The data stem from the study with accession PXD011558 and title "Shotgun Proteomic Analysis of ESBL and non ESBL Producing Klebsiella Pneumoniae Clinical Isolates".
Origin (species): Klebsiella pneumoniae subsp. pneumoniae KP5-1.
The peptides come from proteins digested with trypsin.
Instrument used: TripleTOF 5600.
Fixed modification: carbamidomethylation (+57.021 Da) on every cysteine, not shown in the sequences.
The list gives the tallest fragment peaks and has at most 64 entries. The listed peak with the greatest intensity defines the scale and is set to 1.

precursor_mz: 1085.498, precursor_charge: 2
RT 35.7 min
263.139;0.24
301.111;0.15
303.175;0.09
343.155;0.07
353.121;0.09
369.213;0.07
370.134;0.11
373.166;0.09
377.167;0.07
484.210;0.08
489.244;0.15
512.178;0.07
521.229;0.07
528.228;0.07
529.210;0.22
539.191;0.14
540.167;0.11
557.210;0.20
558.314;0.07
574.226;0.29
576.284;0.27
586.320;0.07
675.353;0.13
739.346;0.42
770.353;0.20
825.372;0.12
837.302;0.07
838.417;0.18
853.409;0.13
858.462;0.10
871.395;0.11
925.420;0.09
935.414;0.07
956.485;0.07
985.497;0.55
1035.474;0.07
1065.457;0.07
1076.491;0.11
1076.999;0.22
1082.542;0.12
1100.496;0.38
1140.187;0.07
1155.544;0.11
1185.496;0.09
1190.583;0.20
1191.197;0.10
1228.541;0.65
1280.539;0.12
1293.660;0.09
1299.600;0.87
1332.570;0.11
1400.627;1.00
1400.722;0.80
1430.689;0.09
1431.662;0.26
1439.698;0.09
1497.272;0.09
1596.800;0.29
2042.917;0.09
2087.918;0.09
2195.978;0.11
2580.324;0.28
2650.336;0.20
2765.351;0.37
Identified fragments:
* 303.18 = y2 +QR
* 489.24 = y3 +W
* 576.28 = y4 +S
* 739.35 = y5 +Y
* 838.42 = y6 +V
* 985.50 = y7 +F
* 1100.50 = y8 +D
* 1228.54 = y9 +Q
* 1299.60 = y10 +A
* 1400.63 = y11 +T
* 1596.80 = y13 +PV
* 574.23 = b5
* 770.35 = b7 +PV
* 871.40 = b8 +T
* 1185.50 = b11 +AQD
* 1332.57 = b12 +F
* 1431.66 = b13 +V
* 1082.54 = y8-H2O
* 370.13 = b3-H2O
* 557.21 = b5-NH3
* 853.41 = b8-H2O
* 925.42 = b9-NH3
* 1076.49 = parent-H2O(2+)
* 1077.00 = parent-NH3(2+)
* 263.14 = VY internal
* 301.11 = NGE internal
* 369.21 = PVTA internal
Putative peptide: WSNGEPVTAQDFVYSWQR - secure
Mods: none | Order taken from the database: W1-E5, P6-V7, Q17-R18